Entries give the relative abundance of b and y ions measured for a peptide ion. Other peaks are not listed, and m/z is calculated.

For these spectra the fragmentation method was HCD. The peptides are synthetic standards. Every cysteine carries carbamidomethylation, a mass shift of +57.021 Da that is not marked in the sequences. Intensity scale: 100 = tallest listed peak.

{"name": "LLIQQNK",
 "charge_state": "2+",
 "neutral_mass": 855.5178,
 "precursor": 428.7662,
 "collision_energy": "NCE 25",
 "peak_list": [[147.113,1,"y1"],[227.175,39,"b2"],[259.140,1,"y4(2+)"],[261.156,4,"y2"],[315.682,12,"y5(2+)"],[340.259,2,"b3"],[372.224,3,"y6(2+)"],[389.214,7,"y3"],[468.318,1,"b4"],[517.273,20,"y4"],[630.357,100,"y5"],[710.420,1,"b6"],[743.441,19,"y6"]]}

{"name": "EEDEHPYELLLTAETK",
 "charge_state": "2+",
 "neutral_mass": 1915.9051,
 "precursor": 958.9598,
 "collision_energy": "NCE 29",
 "peak_list": [[147.113,8,"y1"],[248.160,24,"y2"],[374.119,1,"b3"],[377.203,6,"y3"],[448.240,11,"y4"],[503.162,2,"b4"],[549.288,15,"y5"],[571.735,5,"b9(2+)"],[628.278,5,"b10(2+)"],[639.353,6,"y11(2+)"],[640.221,51,"b5"],[662.372,11,"y6"],[707.882,17,"y12(2+)"],[735.343,2,"b12(2+)"],[772.404,7,"y13(2+)"],[775.456,7,"y7"],[829.917,9,"y14(2+)"],[888.540,6,"y8"],[894.439,6,"y15(2+)"],[900.337,2,"b7"],[1017.583,6,"y9"],[1029.380,6,"b8"],[1142.464,11,"b9"],[1180.646,9,"y10"],[1255.548,16,"b10"],[1277.699,100,"y11"],[1368.632,15,"b11"],[1414.758,2,"y12"],[1469.679,3,"b12"],[1540.717,3,"b13"],[1669.759,9,"b14"]]}

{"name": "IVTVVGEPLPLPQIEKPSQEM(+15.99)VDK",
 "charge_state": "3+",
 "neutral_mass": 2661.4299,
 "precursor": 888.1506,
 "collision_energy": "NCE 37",
 "peak_list": [[147.113,17,"y1"],[213.160,89,"b2"],[262.140,26,"y2"],[314.207,85,"b3"],[361.208,10,"y3"],[413.276,26,"b4"],[508.244,15,"y4"],[637.286,8,"y5"],[660.329,7,"y11(2+)"],[724.359,6,"y12(2+)"],[765.345,5,"y6"],[772.885,100,"y13(2+)"],[829.427,10,"y14(2+)"],[877.953,33,"y15(2+)"],[934.495,8,"y16(2+)"],[949.430,86,"y8"],[983.022,15,"y17(2+)"],[1077.525,22,"y9"],[1206.567,17,"y10"],[1319.651,18,"y11"],[1544.762,50,"y13"],[1754.899,11,"y15"]]}

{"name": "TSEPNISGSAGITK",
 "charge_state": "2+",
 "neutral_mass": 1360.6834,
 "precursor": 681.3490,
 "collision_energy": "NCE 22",
 "peak_list": [[147.113,1,"y1"],[189.087,5,"b2"],[248.160,5,"y2"],[318.130,10,"b3"],[361.245,1,"y3"],[415.182,1,"b4"],[418.266,2,"y4"],[474.261,1,"y10(2+)"],[489.303,1,"y5"],[522.788,100,"y11(2+)"],[529.225,2,"b5"],[576.335,1,"y6"],[587.309,17,"y12(2+)"],[630.825,2,"y13(2+)"],[633.357,10,"y7"],[642.309,9,"b6"],[720.389,32,"y8"],[729.341,2,"b7"],[786.363,1,"b8"],[833.473,5,"y9"],[873.395,1,"b9"],[944.432,1,"b10"],[947.516,3,"y10"],[1044.568,44,"y11"],[1114.537,2,"b12"],[1173.611,3,"y12"],[1215.585,1,"b13"]]}

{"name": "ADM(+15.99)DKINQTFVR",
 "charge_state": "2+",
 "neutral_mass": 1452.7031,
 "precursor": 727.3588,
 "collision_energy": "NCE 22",
 "peak_list": [[175.119,20,"y1"],[334.107,7,"b3"],[421.256,8,"y3"],[449.134,18,"b4"],[503.296,19,"y8(2+)"],[522.303,11,"y4"],[577.229,15,"b5"],[634.327,100,"y10(2+)"],[650.362,10,"y5"],[690.313,25,"b6"],[691.840,11,"y11(2+)"],[764.405,46,"y6"],[804.356,8,"b7"],[877.489,43,"y7"],[932.414,6,"b8"],[1005.584,7,"y8"],[1120.611,12,"y9"],[1279.599,7,"b11"]]}